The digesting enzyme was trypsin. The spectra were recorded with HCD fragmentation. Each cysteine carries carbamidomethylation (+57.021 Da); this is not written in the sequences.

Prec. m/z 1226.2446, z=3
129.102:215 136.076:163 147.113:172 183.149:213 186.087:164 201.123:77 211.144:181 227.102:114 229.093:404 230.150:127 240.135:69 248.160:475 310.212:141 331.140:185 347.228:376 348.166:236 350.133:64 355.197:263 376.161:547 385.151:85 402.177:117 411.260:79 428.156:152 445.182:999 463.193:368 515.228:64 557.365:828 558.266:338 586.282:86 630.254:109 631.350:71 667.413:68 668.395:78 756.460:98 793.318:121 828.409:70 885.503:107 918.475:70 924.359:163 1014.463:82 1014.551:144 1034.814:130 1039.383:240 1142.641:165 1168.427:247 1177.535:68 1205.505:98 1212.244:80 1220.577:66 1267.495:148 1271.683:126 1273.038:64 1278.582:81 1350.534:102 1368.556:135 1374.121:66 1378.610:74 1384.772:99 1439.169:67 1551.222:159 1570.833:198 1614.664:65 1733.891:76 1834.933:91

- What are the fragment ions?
  147.113 -> y1; 248.160 -> y2; 347.228 -> y3; 557.365 -> y5; 756.460 -> y7; 885.503 -> y8; 1014.551 -> y9; 1142.641 -> y10; 1271.683 -> y11; 1384.772 -> y12; 1570.833 -> y14; 1733.891 -> y15; 1834.933 -> y16; 1374.121 -> y23^2+; 1551.222 -> y26^2+; 229.093 -> b2; 376.161 -> b3; 463.193 -> b4; 1614.664 -> b13; 129.102 -> y1-H2O; 230.150 -> y2-H2O; 667.413 -> y6-H2O; 668.395 -> y6-NH3; 445.182 -> b4-H2O; 558.266 -> b5-H2O; 348.166 -> a3; 183.149 -> internal LP-CO; 201.123 -> internal SL; 211.144 -> internal LP; 227.102 -> internal PE; 310.212 -> internal PIV; 350.133 -> internal YGE; 355.197 -> internal PEK; 411.260 -> internal PIVT; 515.228 -> internal PEKC; 630.254 -> internal PEKCD; 793.318 -> internal PEKCDY; 136.076 -> immonium Y

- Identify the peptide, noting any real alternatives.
  [Carbamyl]-ANFSLPEKCDYMDEVTYGELEKEEAQPIVTK
Conf.: almost certain

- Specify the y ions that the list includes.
  y1, y2, y3, y5, y7, y8, y9, y10, y11, y12, y14, y15, y16, y23 and y26.

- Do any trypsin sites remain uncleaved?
  Missed cleavages: 2; C-terminal to K8 and K22.